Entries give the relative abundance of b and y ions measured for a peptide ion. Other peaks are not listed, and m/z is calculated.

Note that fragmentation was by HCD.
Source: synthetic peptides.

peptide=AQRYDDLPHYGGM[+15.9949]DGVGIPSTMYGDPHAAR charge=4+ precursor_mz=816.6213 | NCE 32
[175.119,9] [y1]
[227.630,3] [y4++]
[246.156,2] [y2]
[276.156,12] [y5++]
[317.193,5] [y3]
[356.204,3] [b3]
[375.164,1] [b6++]
[443.712,7] [y8++]
[454.252,2] [y4]
[480.233,2] [b8++]
[507.558,2] [b13+++]
[545.900,5] [b14+++]
[548.762,11] [b9++]
[551.305,100] [y5]
[559.756,3] [y10++]
[564.907,5] [b15+++]
[603.272,2] [y11++]
[616.937,2] [b17+++]
[630.294,4] [b10++]
[634.294,11] [b5]
[651.798,27] [y12++]
[658.805,4] [b11++]
[666.332,5] [y6]
[687.315,11] [b12++]
[723.353,32] [y7]
[749.321,27] [b6]
[760.833,7] [b13++]
[818.346,13] [b14++]
[846.857,41] [b15++]
[862.405,24] [b7]
[886.417,34] [y8]
[896.391,21] [b16++]
[924.902,72] [b17++]
[959.458,6] [b8]
[981.444,33] [b18++]
[1017.457,15] [y9]
[1073.487,3] [b20++]
[1096.517,10] [b9]
[1118.505,11] [y10]
[1124.010,2] [b21++]
[1205.537,9] [y11]
[1259.580,7] [b10]
[1302.590,35] [y12]

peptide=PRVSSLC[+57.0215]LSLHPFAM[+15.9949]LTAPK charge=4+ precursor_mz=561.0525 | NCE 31
[147.113,17] [y1]
[244.166,46] [y2]
[254.161,5] [b2]
[264.150,6] [b5++]
[315.203,10] [y3]
[320.692,6] [b6++]
[353.230,3] [b3]
[400.708,14] [b7++]
[416.250,14] [y4]
[440.262,8] [b4]
[457.250,3] [b8++]
[496.268,19] [y9++]
[527.294,100] [b5]
[529.334,7] [y5]
[534.611,9] [y14+++]
[564.797,21] [y10++]
[571.625,4] [b15+++]
[572.305,3] [y15+++]
[609.320,4] [b16+++]
[621.339,11] [y11++]
[625.837,5] [b11++]
[630.327,6] [y17+++]
[640.378,94] [b6]
[664.855,61] [y12++]
[676.370,5] [y6]
[721.397,64] [y13++]
[747.407,8] [y7]
[783.417,13] [b14++]
[800.408,17] [b7]
[801.413,61] [y14++]
[894.475,6] [y8]
[991.528,49] [y9]

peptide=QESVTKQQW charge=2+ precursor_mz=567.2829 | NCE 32
[205.097,66] [y1]
[258.108,41] [b2]
[333.156,20] [y2]
[345.140,14] [b3]
[461.214,16] [y3]
[465.238,16] [b8++]
[545.257,3] [b5]
[589.309,40] [y4]
[690.357,100] [y5]
[789.425,16] [y6]
[801.410,16] [b7]
[876.457,48] [y7]
[929.469,6] [b8]
[1005.500,6] [y8]

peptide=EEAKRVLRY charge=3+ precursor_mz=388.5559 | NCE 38
[182.081,9] [y1]
[259.092,2] [b2]
[338.182,12] [y2]
[353.722,34] [y5++]
[357.201,1] [b6++]
[417.769,50] [y6++]
[451.266,33] [y3]
[453.288,100] [y7++]
[491.793,9] [b8++]
[517.809,29] [y8++]
[550.335,35] [y4]
[706.436,1] [y5]

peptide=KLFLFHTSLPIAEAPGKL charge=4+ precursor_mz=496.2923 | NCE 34
[132.102,2] [y1]
[207.639,36] [y4++]
[242.186,3] [b2]
[243.158,4] [y5++]
[260.197,15] [y2]
[307.679,1] [y6++]
[317.218,15] [y3]
[343.198,1] [y7++]
[389.255,1] [b3]
[393.737,2] [b6++]
[395.566,1] [b10+++]
[414.271,100] [y4]
[444.261,6] [b7++]
[448.266,1] [y9++]
[485.308,32] [y5]
[487.777,25] [b8++]
[502.339,1] [b4]
[504.808,1] [y10++]
[544.319,63] [b9++]
[592.845,35] [b10++]
[614.351,12] [y6]
[649.387,19] [b11++]
[667.377,1] [y13++]
[684.906,9] [b12++]
[685.388,23] [y7]
[740.912,1] [y14++]
[749.427,2] [b13++]
[786.466,2] [b6]
[798.472,1] [y8]
[887.514,1] [b7]
[974.546,3] [b8]
[1087.630,9] [b9]

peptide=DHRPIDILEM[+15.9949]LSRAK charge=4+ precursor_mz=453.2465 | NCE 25
[147.113,30] [y1]
[205.101,17] [b3++]
[231.145,5] [y4++]
[253.093,38] [b2]
[287.687,10] [y5++]
[310.169,21] [b5++]
[361.205,41] [y6++]
[363.861,6] [b9+++]
[367.683,68] [b6++]
[374.251,9] [y3]
[409.194,12] [b3]
[412.873,46] [b10+++]
[424.225,62] [b7++]
[425.726,24] [y7++]
[450.568,12] [b11+++]
[461.283,78] [y4]
[467.931,26] [y12+++]
[480.767,46] [b8++]
[482.268,23] [y8++]
[519.964,95] [y13+++]
[531.612,15] [b13+++]
[538.810,33] [y9++]
[545.288,100] [b9++]
[555.291,19] [b14+++]
[574.367,54] [y5]
[596.324,29] [y10++]
[618.806,35] [b10++]
[847.442,9] [b7]

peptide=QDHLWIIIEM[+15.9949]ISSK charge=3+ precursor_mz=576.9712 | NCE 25
[147.113,4] [y1]
[234.145,6] [y2]
[321.177,10] [y3]
[340.661,8] [b5++]
[355.673,4] [y6++]
[381.152,2] [b3]
[397.203,13] [b6++]
[412.215,29] [y7++]
[434.261,7] [y4]
[453.745,16] [b7++]
[468.757,13] [y8++]
[494.236,7] [b4]
[510.287,4] [b8++]
[525.299,2] [y9++]
[574.809,3] [b9++]
[581.296,19] [y5]
[648.326,3] [b10++]
[680.315,37] [b5]
[710.339,72] [y6]
[748.384,3] [b12++]
[793.399,99] [b6]
[823.423,100] [y7]
[906.483,50] [b7]
[936.507,29] [y8]
[1019.567,5] [b8]
[1049.591,3] [y9]
[1148.610,1] [b9]
[1295.645,1] [b10]

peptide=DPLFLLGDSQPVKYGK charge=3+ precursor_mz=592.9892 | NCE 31
[147.113,17] [y1]
[204.134,17] [y2]
[213.087,44] [b2]
[326.171,69] [b3]
[346.211,20] [y6++]
[367.198,23] [y3]
[453.756,10] [y8++]
[473.239,32] [b4]
[495.293,19] [y4]
[511.269,9] [y9++]
[539.780,54] [y10++]
[586.324,32] [b5]
[594.361,6] [y5]
[596.322,85] [y11++]
[652.864,76] [y12++]
[691.414,100] [y6]
[699.408,14] [b6]
[726.398,65] [y13++]
[756.429,5] [b7]
[782.940,21] [y14++]
[871.456,7] [b8]
[906.504,14] [y8]
[958.488,5] [b9]
[1021.531,6] [y9]
[1078.553,30] [y10]
[1191.637,13] [y11]

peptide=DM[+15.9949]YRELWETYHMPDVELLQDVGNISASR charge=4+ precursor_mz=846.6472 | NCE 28
[175.119,20] [y1]
[262.151,13] [y2]
[333.188,10] [y3]
[420.220,48] [y4]
[533.304,16] [y5]
[647.347,18] [y6]
[704.369,100] [y7]
[715.353,5] [y19+++]
[770.830,15] [b11++]
[803.437,38] [y8]
[824.361,4] [b6]
[836.350,17] [b12++]
[918.464,47] [y9]
[942.390,20] [b14++]
[991.924,20] [b15++]
[1046.522,36] [y10]
[1056.446,78] [b16++]
[1112.988,56] [b17++]
[1159.607,5] [y11]
[1169.530,12] [b18++]
[1291.072,10] [b20++]
[1403.594,6] [b10]
[1671.693,6] [b12]

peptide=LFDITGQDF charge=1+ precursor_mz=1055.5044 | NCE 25
[166.086,5] [y1]
[261.160,11] [b2]
[281.113,5] [y2]
[376.187,100] [b3]
[409.172,16] [y3]
[466.193,13] [y4]
[489.271,30] [b4]
[567.241,83] [y5]
[590.318,59] [b5]
[647.340,18] [b6]
[680.325,19] [y6]
[775.398,42] [b7]
[795.352,11] [y7]
[890.425,42] [b8]
[942.420,3] [y8]

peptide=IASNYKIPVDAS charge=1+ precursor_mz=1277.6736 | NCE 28
[185.128,1] [b2]
[272.160,1] [b3]
[386.203,4] [b4]
[488.235,5] [y5]
[549.267,16] [b5]
[601.319,4] [y6]
[677.362,27] [b6]
[729.414,4] [y7]
[790.446,100] [b7]
[887.499,2] [b8]
[892.477,1] [y8]
[986.567,5] [b9]
[1006.520,1] [y9]
[1093.552,1] [y10]
[1101.594,5] [b10]
[1172.631,4] [b11]

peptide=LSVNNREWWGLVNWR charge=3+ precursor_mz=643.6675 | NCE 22
[175.119,2] [y1]
[201.123,20] [b2]
[344.200,7] [y5++]
[361.198,2] [y2]
[372.711,3] [y6++]
[465.751,19] [y7++]
[475.241,24] [y3]
[500.254,24] [b8++]
[558.791,5] [y8++]
[574.310,48] [y4]
[593.294,36] [b9++]
[621.804,24] [b10++]
[678.346,23] [b11++]
[687.394,15] [y5]
[701.362,3] [y10++]
[727.881,9] [b12++]
[744.415,100] [y6]
[758.384,10] [y11++]
[784.902,2] [b13++]
[813.421,9] [b7]
[815.405,61] [y12++]
[864.940,84] [y13++]
[908.456,59] [y14++]
[930.494,24] [y7]
[999.501,31] [b8]
[1185.580,3] [b9]
[1242.601,2] [b10]

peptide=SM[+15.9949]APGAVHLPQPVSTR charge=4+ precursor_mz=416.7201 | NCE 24
[175.119,20] [y1]
[235.075,40] [b2]
[280.164,56] [y5++]
[306.112,31] [b3]
[363.199,100] [y3]
[384.179,15] [b8++]
[440.721,64] [b9++]
[460.186,5] [b5]
[462.267,19] [y4]
[489.247,14] [b10++]
[553.277,39] [b11++]
[559.320,49] [y5]
[880.435,9] [b9]

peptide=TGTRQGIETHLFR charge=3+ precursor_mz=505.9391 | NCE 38
[159.076,14] [b2]
[175.119,75] [y1]
[286.669,64] [y4++]
[301.156,6] [b6++]
[322.187,44] [y2]
[337.193,17] [y5++]
[416.225,8] [b4]
[435.271,100] [y3]
[541.273,4] [b10++]
[544.284,4] [b5]
[572.330,58] [y4]
[601.305,51] [b6]
[673.378,47] [y5]
[679.370,8] [y11++]
[707.881,31] [y12++]
[714.389,34] [b7]
[802.421,27] [y6]
[843.432,41] [b8]
[944.480,11] [b9]